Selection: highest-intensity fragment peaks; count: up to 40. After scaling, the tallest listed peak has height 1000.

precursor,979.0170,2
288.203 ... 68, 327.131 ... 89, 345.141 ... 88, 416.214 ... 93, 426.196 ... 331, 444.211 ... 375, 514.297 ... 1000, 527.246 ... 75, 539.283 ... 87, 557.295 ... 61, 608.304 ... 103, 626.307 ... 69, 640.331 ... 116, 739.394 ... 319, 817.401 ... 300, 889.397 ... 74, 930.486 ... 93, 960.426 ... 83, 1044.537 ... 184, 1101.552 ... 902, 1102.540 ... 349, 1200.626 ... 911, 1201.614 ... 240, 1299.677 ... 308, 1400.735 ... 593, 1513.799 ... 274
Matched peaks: 288.203 y2, 514.297 y4, 817.401 y7, 930.486 y8, 1044.537 y9, 1101.552 y10, 1200.626 y11, 1299.677 y12, 1400.735 y13, 1513.799 y14, 345.141 b4, 444.211 b5, 557.295 b6, 327.131 b4-H2O, 426.196 b5-H2O, 539.283 b6-H2O, 640.331 b7-H2O, 739.394 b8-H2O, 416.214 a5
Match: AGDTVITVVGNLTSDPELR - high, 99%
Modified residues: none; Elemental formula: C83H141N23O31; Error: +1.6 ppm; Cleavages seen: 11 of 18; Protein: Single-stranded DNA-binding protein (RAM_47675, A0A9R0UKH7); Order not shown by the fragments: A1-T4, T13-D15, P16-E17, L18-R19

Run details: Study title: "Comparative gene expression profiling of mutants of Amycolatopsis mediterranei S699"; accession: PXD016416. Sample source (organism): Amycolatopsis mediterranei S699. Conditions of this sample: material: cells. Proteins were cut into peptides with trypsin. Spectra were acquired on Q Exactive.